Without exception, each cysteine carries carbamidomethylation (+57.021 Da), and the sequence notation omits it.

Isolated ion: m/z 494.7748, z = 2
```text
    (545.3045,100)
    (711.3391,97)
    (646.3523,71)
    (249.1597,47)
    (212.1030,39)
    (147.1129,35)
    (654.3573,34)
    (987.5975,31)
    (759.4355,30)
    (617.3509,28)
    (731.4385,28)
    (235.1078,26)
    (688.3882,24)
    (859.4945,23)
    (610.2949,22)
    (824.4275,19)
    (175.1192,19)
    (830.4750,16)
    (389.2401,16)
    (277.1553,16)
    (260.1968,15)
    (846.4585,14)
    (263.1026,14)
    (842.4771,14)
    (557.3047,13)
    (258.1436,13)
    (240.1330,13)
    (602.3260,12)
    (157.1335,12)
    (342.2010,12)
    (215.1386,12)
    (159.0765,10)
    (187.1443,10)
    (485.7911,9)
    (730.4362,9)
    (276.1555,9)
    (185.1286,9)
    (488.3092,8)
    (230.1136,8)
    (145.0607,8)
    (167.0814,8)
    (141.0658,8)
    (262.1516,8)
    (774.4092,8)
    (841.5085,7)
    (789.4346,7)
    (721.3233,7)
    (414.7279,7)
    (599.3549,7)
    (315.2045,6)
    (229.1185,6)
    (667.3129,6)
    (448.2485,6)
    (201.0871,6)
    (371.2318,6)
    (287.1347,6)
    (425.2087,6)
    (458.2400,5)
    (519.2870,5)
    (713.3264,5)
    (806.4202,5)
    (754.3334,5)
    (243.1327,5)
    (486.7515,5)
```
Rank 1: ASAITPSVSR (99%)
Mods: none | Formula: C41H73N13O15 | Explained intensity: 29% | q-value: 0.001 | Source protein: Keratin, type II cytoskeletal 5 (KRT5, P13647) | Protein positions: 20-29 | Organism: Homo sapiens | Precursor neutral mass: 987.535 Da | Peptide ends: one end was not made by the enzyme | Order not fixed by the main ion series: A1-S2, S7-V8
Labelled peaks: 141.0658 -> b2-H2O; 159.0765 -> b2; 175.1192 -> y1; 212.1030 -> b3-H2O; 230.1136 -> b3; 262.1516 -> y2; 448.2485 -> y4; 545.3045 -> y5; 646.3523 -> y6; 759.4355 -> y7; 830.4750 -> y8

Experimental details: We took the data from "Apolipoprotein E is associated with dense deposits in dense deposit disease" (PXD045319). Origin (species): Homo sapiens. Sample details: material: laser-microdissected glomeruli (FFPE kidney biopsy); clinical group: dense deposit disease. For digestion, trypsin was used.